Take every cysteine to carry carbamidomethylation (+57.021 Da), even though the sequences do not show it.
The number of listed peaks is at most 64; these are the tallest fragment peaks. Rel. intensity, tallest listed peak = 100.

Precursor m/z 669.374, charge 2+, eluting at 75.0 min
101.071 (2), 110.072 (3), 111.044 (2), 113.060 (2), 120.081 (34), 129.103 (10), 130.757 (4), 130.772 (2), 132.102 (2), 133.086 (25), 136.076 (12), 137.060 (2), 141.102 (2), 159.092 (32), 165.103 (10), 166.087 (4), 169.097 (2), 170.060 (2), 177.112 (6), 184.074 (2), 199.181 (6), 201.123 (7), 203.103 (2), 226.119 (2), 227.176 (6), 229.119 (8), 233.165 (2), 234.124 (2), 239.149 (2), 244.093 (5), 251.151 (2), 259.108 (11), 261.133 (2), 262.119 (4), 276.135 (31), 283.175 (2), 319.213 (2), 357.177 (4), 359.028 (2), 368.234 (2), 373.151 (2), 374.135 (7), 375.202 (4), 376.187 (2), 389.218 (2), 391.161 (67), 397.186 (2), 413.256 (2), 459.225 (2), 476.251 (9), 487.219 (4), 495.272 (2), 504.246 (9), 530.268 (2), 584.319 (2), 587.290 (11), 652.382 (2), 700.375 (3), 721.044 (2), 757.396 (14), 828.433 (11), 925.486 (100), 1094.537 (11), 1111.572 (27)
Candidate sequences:
* LLWPAGLGGPGGSR - very strong, 99%
Intensity explained: 41%
From protein: Valine--tRNA ligase (VARS1, P26640)
Location: 78-91
Organism: Homo sapiens
Interpreted peaks: 530.268 y6; 587.290 y7; 700.375 y8; 757.396 y9; 828.433 y10; 925.486 y11; 1111.572 y12; 227.176 b2; 413.256 b3; 1094.537 y12-NH3; 199.181 a2; 141.102 int. PA-CO; 169.097 int. PA; 226.119 int. PAG; 159.092 imm(W)

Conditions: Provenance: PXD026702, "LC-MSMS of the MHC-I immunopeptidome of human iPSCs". organism=Homo sapiens. Conditions of this sample: strain: Fibro-iPSC; material: cells; treatment: untreated; extract: MHC class I immunoprecipitation (W6/32). The workflow contained no protease digestion step. Data were collected on Q Exactive HF.